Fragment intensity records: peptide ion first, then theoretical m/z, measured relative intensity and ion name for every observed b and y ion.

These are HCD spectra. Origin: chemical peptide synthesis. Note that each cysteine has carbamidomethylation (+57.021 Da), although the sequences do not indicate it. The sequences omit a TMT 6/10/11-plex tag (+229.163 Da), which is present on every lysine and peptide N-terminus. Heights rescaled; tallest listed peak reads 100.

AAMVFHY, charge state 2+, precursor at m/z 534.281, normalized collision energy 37
182.081 -- 2 "y1"
301.207 -- 6 "b1"
319.140 -- 22 "y2"
372.244 -- 22 "b2"
443.744 -- 2 "b6++"
466.208 -- 3 "y3"
503.285 -- 74 "b3"
602.353 -- 100 "b4"
749.422 -- 51 "b5"

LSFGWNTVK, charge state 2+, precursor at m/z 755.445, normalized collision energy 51
343.254 -- 100 "b1"
376.276 -- 54 "y1"
430.286 -- 83 "b2"
475.344 -- 17 "y2"
576.392 -- 9 "y3"
577.355 -- 29 "b3"
634.376 -- 44 "b4"
690.435 -- 4 "y4"
820.456 -- 7 "b5"
934.498 -- 7 "b6"

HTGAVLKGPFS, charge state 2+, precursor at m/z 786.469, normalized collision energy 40
253.118 -- 3 "y2"
350.171 -- 6 "y3"
367.229 -- 91 "b1"
407.193 -- 4 "y4"
468.277 -- 26 "b2"
525.298 -- 30 "b3"
583.377 -- 33 "b7++"
596.335 -- 100 "b4"
611.887 -- 13 "b8++"
695.404 -- 73 "b5"
733.948 -- 6 "b10++"
764.450 -- 52 "y5"
808.488 -- 31 "b6"
877.534 -- 28 "y6"
976.603 -- 8 "y7"
1047.640 -- 8 "y8"
1104.661 -- 14 "y9"
1205.709 -- 16 "y10"